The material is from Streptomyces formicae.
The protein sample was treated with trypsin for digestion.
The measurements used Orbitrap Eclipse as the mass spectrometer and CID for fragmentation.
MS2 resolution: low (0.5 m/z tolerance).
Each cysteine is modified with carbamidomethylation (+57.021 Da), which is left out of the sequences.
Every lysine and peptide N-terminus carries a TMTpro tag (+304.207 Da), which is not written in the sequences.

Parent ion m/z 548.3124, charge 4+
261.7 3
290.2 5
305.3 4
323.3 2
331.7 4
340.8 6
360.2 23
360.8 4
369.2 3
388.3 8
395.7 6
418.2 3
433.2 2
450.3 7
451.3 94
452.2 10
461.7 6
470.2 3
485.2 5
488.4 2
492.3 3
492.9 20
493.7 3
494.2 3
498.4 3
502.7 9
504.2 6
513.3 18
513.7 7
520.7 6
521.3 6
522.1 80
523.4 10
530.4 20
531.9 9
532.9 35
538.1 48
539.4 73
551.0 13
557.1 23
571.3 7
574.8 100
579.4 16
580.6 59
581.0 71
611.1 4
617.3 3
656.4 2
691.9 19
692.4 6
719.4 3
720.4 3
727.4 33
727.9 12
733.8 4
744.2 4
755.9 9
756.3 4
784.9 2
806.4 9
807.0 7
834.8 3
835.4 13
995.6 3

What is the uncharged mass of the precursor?
In daltons, 2189.220, from (m/z − 1.00728) × 4.

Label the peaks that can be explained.
| m/z | ion |
|---|---|
| 451.3 | y(1) |
| 522.1 | y(2) |
| 579.4 | y(3) |
| 656.4 | b(10)^2+ |
| 691.9 | b(11)^2+ |
| 727.4 | b(12)^2+ |
| 755.9 | b(13)^2+ |
| 806.4 | b(14)^2+ |
| 538.1 | b(14)^3+ |
| 835.4 | b(15)^2+ |
| 557.1 | b(15)^3+ |
| 719.4 | y(5)-H2O |
| 720.4 | y(5)-NH3 |
| 580.6 | y(16)^3+ or b(16)^3+ |

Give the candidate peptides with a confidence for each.
FGHGTHVASIAAGTGAK
Conf.: almost certain

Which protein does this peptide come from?
Peptidase S8/S53 domain-containing protein (KY5_5080, A0A291QEW0), residues 268 to 284.

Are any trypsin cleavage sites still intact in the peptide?
It has none.

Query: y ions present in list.
y1, y2 and y3.

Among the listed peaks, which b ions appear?
b10, b11, b12, b13, b14 and b15.